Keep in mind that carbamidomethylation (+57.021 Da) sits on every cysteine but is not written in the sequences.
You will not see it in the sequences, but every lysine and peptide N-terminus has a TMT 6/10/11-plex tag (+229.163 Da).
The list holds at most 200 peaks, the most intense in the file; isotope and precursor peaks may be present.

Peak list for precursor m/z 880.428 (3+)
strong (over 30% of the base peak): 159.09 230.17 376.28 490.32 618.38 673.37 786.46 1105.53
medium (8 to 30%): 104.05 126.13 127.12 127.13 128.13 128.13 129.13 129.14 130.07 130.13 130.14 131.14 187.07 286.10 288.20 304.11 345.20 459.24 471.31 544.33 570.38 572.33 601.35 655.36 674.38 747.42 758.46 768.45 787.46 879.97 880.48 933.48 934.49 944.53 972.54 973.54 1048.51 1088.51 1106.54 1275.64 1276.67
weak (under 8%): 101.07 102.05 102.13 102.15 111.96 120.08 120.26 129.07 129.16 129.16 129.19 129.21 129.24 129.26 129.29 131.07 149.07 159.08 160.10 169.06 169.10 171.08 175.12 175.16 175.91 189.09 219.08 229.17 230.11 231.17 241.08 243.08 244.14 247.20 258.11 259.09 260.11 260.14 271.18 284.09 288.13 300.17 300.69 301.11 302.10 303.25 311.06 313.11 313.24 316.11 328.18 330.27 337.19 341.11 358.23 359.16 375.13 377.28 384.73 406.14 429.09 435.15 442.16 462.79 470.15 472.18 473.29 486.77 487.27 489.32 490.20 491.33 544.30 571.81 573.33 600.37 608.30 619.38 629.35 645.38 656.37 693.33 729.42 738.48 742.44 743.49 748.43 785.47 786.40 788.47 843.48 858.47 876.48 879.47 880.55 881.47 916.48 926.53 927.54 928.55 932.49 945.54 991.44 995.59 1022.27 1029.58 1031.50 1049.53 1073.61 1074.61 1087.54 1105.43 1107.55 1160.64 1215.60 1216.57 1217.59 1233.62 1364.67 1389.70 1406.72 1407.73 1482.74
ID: DNLTLWTSDMQGDGEEQNK (99%)
Molecular formula: C105[13C]8H177N27[15N]2O41S; Theoretical neutral mass: 2638.2587 Da; Share of listed intensity explained: 71%; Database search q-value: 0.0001; Organism: Rattus norvegicus; Stretches of unproven order: T7-D9, M10-Q11, G14-E15
Fragment ions: 101.07 -> Imm-Q, 102.05 -> Imm-E, 104.05 -> Imm-M, 126.13 -> tag reporter, 127.12 -> tag reporter, 127.13 -> tag reporter, 128.13 -> tag reporter, 128.13 -> tag reporter, 129.13 -> tag reporter, 129.14 -> tag reporter, 130.13 -> tag reporter, 130.14 -> tag reporter, 131.14 -> tag reporter, 159.08 -> internal GE-28, 159.09 -> Imm-W, 160.10 -> Imm-W M+1, 169.06 -> internal GE-18, 171.08 -> internal TS-18, 187.07 -> internal GE, 189.09 -> internal TS, 230.11 -> internal EQ-28, 230.17 -> intact tag, 231.17 -> intact tag M+1, 241.08 -> internal EE-18, 258.11 -> internal EQ, 259.09 -> internal EE, 260.11 -> internal MQ, 260.14 -> internal WT-28, 284.09 -> internal DGE-18, 286.10 -> internal TSD-18, 288.13 -> internal WT, 300.17 -> internal LW, 301.11 -> internal QGD, 302.10 -> internal DGE, 304.11 -> internal TSD, 316.11 -> internal GEE, 345.20 -> b1, 375.13 -> internal DMQ, 376.28 -> y1, 377.28 -> y1 M+1, 435.15 -> internal TSDM, 459.24 -> b2, 473.29 -> y2-17, 490.20 -> internal WTSD, 490.32 -> y2, 544.33 -> a3, 572.33 -> b3, 573.33 -> b3 M+1, 601.35 -> y3-17, 608.30 -> y9-18(2+), 618.38 -> y3, 619.38 -> y3 M+1, 645.38 -> a4, 655.36 -> b4-18, 656.37 -> b4-18 M+1, 673.37 -> b4, 674.38 -> b4 M+1, 747.42 -> y4, 758.46 -> a5, 768.45 -> b5-18, 786.46 -> b5, 787.46 -> b5 M+1, 933.48 -> y6, 934.49 -> y6 M+1, 972.54 -> b6, 973.54 -> b6 M+1, 1048.51 -> y7, 1088.51 -> y8-17, 1105.53 -> y8, 1106.54 -> y8 M+1, 1216.57 -> y9-17, 1275.64 -> b9

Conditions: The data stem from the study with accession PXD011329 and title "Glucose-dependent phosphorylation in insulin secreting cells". Source species: Rattus norvegicus. The sample: strain: INS-1E; material: cell lysate; medium: Krebs-Ringer bicarbonate HEPES buffer; multiplexed conditions: high glucose 16.7 mM and low glucose 2.5 mM at 5, 30 and 60 min. Protein digestion was performed with trypsin. Instrument for these spectra: LTQ Orbitrap Elite.